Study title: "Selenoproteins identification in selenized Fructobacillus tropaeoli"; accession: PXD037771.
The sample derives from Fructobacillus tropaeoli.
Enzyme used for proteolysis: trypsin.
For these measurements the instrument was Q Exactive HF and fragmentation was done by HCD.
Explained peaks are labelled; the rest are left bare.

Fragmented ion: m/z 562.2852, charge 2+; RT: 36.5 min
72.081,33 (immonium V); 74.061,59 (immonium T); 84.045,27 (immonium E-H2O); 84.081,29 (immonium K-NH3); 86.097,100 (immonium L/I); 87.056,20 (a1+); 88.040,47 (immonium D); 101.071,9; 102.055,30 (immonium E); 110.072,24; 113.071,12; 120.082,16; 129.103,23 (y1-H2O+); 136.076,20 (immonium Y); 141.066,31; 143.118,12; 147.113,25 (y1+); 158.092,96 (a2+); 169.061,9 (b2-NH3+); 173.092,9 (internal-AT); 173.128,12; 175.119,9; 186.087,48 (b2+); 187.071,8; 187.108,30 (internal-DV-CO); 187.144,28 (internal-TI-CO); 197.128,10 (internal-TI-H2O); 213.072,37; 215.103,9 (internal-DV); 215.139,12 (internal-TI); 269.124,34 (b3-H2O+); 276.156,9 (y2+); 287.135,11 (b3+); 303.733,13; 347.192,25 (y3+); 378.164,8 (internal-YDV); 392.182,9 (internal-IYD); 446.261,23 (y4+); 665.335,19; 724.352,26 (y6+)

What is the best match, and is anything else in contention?
NATIYDVAEK
Chance of being right: 99%
Competing matches: none